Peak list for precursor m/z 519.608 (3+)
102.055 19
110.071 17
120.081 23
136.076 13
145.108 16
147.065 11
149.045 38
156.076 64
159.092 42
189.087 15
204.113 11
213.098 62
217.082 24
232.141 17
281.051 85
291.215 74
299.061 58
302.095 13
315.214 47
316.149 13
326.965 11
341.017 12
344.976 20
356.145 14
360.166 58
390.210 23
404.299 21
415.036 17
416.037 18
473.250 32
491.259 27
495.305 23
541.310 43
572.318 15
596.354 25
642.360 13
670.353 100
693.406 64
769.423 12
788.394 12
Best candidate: [iTRAQ4plex]-VAPEEVSEVIFGH
Confidence in the match: 0.99
Mods: an iTRAQ 4-plex tag on the N-terminus; Molecular formula: C68[13C]3H109N16[15N]O22; Calculated monoisotopic mass: 1555.8004 Da; Bonds covered: 9 of 12; Neutral mass: 1555.802 Da
Matched peaks: 670.353 -> b5; 156.076 -> y1; 213.098 -> y2; 360.166 -> y3; 315.214 -> b2; 541.310 -> b4; 473.250 -> y4; 120.081 -> Imm-F; 102.055 -> Imm-E; 110.071 -> Imm-H; 145.108 -> whole tag; 572.318 -> y5; 356.145 -> int(PEE); 316.149 -> int(EVS); 642.360 -> a5; 788.394 -> y7; 769.423 -> b6

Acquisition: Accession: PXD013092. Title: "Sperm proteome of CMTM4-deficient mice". Origin (species): Mus musculus. Sample details: material: sperm; itraq mix: Cmtm4 knockout and wild type. The enzyme used for digestion was trypsin. For these measurements the instrument was Q Exactive.